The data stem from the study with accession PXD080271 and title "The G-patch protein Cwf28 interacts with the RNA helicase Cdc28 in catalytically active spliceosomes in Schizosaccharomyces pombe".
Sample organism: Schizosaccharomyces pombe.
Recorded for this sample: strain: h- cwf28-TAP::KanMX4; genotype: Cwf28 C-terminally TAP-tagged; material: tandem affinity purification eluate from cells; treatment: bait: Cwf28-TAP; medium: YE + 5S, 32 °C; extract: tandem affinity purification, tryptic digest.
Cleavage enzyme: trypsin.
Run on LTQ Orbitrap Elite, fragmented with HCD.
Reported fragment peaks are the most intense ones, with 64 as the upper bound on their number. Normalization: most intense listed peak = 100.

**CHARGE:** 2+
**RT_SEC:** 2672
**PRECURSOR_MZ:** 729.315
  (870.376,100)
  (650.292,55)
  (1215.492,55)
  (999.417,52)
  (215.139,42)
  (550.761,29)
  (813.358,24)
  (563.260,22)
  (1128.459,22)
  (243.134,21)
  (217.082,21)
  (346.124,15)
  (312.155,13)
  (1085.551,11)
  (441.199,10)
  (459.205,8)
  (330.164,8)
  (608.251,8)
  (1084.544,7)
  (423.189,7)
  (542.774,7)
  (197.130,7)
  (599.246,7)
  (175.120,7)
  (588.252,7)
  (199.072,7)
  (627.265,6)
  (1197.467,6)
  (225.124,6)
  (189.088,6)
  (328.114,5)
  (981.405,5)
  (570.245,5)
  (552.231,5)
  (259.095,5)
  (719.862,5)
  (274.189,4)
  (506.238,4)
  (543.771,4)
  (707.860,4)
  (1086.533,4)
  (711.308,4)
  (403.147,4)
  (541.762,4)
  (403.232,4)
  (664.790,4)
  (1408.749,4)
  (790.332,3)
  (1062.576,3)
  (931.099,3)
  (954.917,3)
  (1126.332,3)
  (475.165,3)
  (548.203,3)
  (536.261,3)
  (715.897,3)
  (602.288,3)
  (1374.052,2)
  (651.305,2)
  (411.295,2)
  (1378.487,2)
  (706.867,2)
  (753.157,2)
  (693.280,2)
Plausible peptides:
* ELSEEGYSGCEVR, 99%
PTMs: none; Elemental formula: C59H92N16O25S; Bonds covered: 12 of 12; Neutral mass: 1456.615 Da
Fragment matches: 175.120 [y1], 189.088 [int. SE-CO], 199.072 [int. SE-H2O], 215.139 [a2], 217.082 [int. SE], 225.124 [b2-H2O], 243.134 [b2], 274.189 [y2], 312.155 [b3-H2O], 328.114 [int. SEE-H2O], 330.164 [b3], 346.124 [int. SEE], 403.147 [int. SEEG], 403.232 [y3], 441.199 [b4-H2O], 459.205 [b4], 506.238 [y4], 563.260 [y5], 570.245 [b5-H2O], 588.252 [b5], 599.246 [y11-H2O++], 608.251 [y11++], 627.265 [b6-H2O], 650.292 [y6], 664.790 [y12++], 790.332 [b7-H2O], 813.358 [y7], 870.376 [y8], 981.405 [y9-H2O], 999.417 [y9], 1128.459 [y10], 1197.467 [y11-H2O], 1215.492 [y11]